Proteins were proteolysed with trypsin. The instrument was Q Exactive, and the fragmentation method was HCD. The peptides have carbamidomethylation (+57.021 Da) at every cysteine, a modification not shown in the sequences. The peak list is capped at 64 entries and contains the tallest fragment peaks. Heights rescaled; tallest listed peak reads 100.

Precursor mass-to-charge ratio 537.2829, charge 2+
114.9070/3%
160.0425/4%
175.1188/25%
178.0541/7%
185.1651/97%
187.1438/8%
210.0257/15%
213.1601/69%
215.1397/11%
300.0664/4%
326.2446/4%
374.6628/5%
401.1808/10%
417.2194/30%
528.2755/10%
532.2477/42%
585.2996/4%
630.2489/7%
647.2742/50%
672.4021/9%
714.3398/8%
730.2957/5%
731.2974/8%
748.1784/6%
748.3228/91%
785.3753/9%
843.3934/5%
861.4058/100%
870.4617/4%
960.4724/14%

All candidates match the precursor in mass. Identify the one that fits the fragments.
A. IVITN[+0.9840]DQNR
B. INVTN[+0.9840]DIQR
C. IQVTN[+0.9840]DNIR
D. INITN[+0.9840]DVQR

Candidate A.

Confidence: 95%
Annotated peaks: y1 at 175.1188, a2 at 185.1651, int(IT-CO) at 187.1438, b2 at 213.1601, int(IT) at 215.1397, b3 at 326.2446, y6++ at 374.6628, y3 at 417.2194, parent-H2O++ at 528.2755, y4 at 532.2477, y5-NH3 at 630.2489, y5 at 647.2742, y6-NH3 at 731.2974, y6 at 748.3228, y7-H2O at 843.3934, y7 at 861.4058, y8 at 960.4724